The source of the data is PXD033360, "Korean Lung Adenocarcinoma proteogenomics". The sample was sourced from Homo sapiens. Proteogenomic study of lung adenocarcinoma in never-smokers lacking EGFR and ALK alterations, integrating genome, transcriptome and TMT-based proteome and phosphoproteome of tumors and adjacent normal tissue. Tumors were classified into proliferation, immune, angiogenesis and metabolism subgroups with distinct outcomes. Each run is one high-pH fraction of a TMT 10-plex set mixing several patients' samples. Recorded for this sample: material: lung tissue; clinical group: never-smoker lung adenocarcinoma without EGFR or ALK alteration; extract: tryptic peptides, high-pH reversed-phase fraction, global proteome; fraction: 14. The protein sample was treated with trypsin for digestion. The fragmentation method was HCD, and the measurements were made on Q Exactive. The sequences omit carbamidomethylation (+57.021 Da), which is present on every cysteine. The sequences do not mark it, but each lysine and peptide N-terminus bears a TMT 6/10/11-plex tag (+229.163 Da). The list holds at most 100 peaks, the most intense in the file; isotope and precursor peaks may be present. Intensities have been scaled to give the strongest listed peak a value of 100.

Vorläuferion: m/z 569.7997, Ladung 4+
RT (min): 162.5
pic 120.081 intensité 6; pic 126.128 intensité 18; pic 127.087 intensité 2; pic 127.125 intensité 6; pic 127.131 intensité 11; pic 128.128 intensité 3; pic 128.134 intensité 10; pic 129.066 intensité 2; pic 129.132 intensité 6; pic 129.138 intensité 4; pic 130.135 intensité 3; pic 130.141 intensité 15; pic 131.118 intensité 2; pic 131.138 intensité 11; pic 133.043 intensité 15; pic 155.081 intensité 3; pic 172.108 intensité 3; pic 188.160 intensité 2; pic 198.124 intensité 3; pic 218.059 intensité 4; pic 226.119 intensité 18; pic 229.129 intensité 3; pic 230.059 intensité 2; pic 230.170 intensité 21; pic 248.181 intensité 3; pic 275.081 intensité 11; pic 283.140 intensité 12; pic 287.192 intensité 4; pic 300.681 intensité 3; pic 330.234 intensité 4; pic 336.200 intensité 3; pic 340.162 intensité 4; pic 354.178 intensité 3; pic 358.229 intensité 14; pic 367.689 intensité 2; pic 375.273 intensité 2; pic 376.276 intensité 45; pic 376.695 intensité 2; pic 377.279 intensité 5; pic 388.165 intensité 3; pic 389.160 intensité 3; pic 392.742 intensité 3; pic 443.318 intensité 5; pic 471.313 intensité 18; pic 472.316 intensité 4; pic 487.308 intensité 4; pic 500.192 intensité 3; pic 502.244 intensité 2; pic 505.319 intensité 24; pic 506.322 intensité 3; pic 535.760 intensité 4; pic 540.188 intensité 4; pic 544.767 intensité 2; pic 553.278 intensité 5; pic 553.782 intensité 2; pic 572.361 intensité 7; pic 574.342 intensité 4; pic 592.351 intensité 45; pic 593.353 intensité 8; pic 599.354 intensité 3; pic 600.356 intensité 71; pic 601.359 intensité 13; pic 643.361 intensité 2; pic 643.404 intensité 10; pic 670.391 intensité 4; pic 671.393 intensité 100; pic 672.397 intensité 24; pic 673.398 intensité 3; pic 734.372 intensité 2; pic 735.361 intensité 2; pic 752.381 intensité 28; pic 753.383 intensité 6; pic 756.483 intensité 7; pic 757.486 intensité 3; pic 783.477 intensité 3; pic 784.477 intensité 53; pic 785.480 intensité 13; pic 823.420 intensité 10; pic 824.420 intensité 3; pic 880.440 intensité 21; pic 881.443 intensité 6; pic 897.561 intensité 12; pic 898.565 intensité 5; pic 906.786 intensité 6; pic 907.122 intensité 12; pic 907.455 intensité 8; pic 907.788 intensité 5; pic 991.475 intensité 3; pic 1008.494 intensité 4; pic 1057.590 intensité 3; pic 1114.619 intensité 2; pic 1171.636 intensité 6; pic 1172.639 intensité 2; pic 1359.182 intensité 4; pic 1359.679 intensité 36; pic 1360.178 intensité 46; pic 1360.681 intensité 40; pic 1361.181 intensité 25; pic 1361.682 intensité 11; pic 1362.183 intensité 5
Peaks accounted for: 376.28 -> y1, 505.32 -> y2, 592.35 -> y3, 752.38 -> y4, 376.70 -> y4(2+), 823.42 -> y5, 880.44 -> y6, 1008.49 -> y7, 553.28 -> y8(2+), 287.19 -> b1, 358.23 -> b2, 471.31 -> b3, 600.36 -> b4, 671.39 -> b5, 784.48 -> b6, 897.56 -> b7, 1057.59 -> b8, 1114.62 -> b9, 1171.64 -> b10, 487.31 -> y2-H2O, 574.34 -> y3-H2O, 734.37 -> y4-H2O, 735.36 -> y4-NH3, 367.69 -> y4-H2O(2+), 991.48 -> y7-NH3, 544.77 -> y8-NH3(2+), 330.23 -> a2, 443.32 -> a3, 572.36 -> a4, 756.48 -> a6, 127.09 -> int GP-CO, 129.07 -> int GA, 155.08 -> int GP, 198.12 -> int PQ-CO, 218.06 -> int CG, 226.12 -> int PQ, 275.08 -> int CGG, 283.14 -> int GPQ, 340.16 -> int GGPQ, 354.18 -> int PQGA, 388.17 -> int LCGG, 133.04 -> immonium C(cam), 230.17 -> cleaved tag, 126.13 -> tag reporter, 127.13 -> tag reporter, 127.13 -> tag reporter, 128.13 -> tag reporter, 128.13 -> tag reporter, 129.13 -> tag reporter, 129.14 -> tag reporter, 130.14 -> tag reporter, 130.14 -> tag reporter, 131.14 -> tag reporter, 377.28 -> y1 iso1, 472.32 -> b3 iso1, 506.32 -> y2 iso1, 553.78 -> y8(2+) iso1, 593.35 -> y3 iso1, 601.36 -> b4 iso1, 672.40 -> b5 iso1, 673.40 -> b5 iso2, 753.38 -> y4 iso1, 757.49 -> a6 iso1, 785.48 -> b6 iso1, 824.42 -> y5 iso1, 881.44 -> y6 iso1, 898.57 -> b7 iso1, 1172.64 -> b10 iso1
Ranking: {"GALEALLCGGPQGACSEK": "99%"}
Modified residues: only the fixed ones
Calculated mass: 2275.1706 Da
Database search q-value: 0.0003
Order not shown by the fragments: none